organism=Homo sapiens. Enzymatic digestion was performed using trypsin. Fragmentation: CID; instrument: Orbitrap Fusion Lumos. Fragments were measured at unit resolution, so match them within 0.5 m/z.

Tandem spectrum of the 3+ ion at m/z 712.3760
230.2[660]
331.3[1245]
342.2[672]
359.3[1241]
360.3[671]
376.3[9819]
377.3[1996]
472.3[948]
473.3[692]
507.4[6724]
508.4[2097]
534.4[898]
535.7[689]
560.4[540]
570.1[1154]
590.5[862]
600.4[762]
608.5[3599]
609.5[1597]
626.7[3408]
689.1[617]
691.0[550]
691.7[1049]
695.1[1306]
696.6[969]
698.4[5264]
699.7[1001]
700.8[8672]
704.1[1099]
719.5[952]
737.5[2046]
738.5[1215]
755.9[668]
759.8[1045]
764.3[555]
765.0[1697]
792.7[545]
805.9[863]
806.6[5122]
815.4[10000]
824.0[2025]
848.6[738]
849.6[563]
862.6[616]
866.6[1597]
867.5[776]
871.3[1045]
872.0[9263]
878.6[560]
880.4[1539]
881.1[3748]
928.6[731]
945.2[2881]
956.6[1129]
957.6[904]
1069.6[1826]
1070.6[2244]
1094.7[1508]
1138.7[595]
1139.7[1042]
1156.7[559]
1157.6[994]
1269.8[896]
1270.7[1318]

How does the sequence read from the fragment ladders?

Precursor (3+) at m/z 712.3760: neutral mass 2134.106 Da.

y ions, from the C-terminus, starting at water plus a proton (19.018):
y1 376.3: +357.3 = K(+229.16)
y2 507.4: +131.1 = M
y3 608.5: +101.1 = T
y4 737.5: +129.0 = E
y5 866.6: +129.1 = E
End of the y ladder to MH+: 1268.5 = residues not identified by this step

b series, N-terminal end first, starting from the mass of a proton (1.007):
b2 230.2: +229.2 = tentatively D + N, or Q + T, order unknown
b3 359.3: +129.1 = E
b4 472.3: +113.0 = L/I
b5 600.4: +128.1 = Q
b 956.6: +356.2 = residues not identified by this step
b 1069.6: +113.0 = L/I
b 1156.7: +87.1 = S
b 1269.8: +113.1 = L/I

Together the steps give [229.2 Da]ELQ[356.2 Da]LSLEETMK(tmt), with each open stretch written as its mass. I and L are not distinguished.

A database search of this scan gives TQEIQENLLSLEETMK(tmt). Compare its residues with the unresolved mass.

229.2 = TQ (calculated 229.106)
356.2 = ENL (calculated 356.170)
Whole peptide: calculated 2134.103 Da, measured 2134.106.

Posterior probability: 99%
Marked peaks:
- 230.2: b2
- 331.3: a3
- 342.2: b3-NH3
- 359.3: b3
- 376.3: y1
- 377.3: y1 isotope
- 472.3: b4
- 507.4: y2
- 508.4: y2 isotope
- 570.1: b10-H2O++
- 590.5: y8++ or y3-H2O
- 600.4: b5
- 608.5: y3
- 609.5: y3 isotope
- 626.7: b11-H2O++
- 691.0: b12-H2O++
- 695.1: y10-H2O++
- 704.1: y10++
- 719.5: y4-H2O
- 737.5: y4
- 738.5: y4 isotope
- 764.3: b13++
- 815.4: b14++
- 848.6: y5-H2O
- 866.6: y5
- 867.5: y5 isotope
- 956.6: b8
- 1069.6: b9
- 1138.7: b10-H2O
- 1139.7: b10-NH3
- 1156.7: b10
- 1269.8: b11